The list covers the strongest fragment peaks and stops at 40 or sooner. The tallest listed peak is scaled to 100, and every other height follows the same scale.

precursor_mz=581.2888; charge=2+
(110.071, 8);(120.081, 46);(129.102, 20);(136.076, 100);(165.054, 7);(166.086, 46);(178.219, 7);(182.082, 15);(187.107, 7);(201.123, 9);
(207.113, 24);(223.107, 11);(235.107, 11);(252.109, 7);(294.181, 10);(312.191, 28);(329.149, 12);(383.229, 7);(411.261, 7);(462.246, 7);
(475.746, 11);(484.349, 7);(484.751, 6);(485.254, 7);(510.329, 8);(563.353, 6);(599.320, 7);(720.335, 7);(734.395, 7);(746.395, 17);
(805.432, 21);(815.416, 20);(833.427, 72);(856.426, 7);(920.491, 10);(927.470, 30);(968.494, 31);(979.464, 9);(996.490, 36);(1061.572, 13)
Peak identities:
ion	m/z
y1 +F	166.086
y2 +Y	329.149
y7	856.426
y8 +A	927.470
b2 +AY	235.107
b4 +AR	462.246
b7 +IGN	746.395
b8 +S	833.427
b9 +Y	996.490
b8-H2O	815.416
b9-NH3	979.464
a2	207.113
a8	805.432
a9	968.494
imm(F)	120.081
imm(Y)	136.076
Top hit: AYARIGNSYF
Est. probability: 99%
Competing matches: none
Mods: none | Calculated monoisotopic mass: 1160.5615 Da | Mass error: +1.4 ppm | Matched intensity: 68% | Bond coverage: 6 of 9 | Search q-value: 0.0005 | Source protein: Stress-induced-phosphoprotein 1 (STIP1, P31948) | Organism: Homo sapiens | Residues whose order the peaks leave open: A1-Y2, I5-N7

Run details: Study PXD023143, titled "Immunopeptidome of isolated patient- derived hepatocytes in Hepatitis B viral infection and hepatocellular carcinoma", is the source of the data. Derived from Homo sapiens. The sample: extract: HLA-I bound peptides (immunoprecipitation). The analysis was done without digesting the sample with a protease. Spectra were recorded on Orbitrap Fusion Lumos using HCD fragmentation.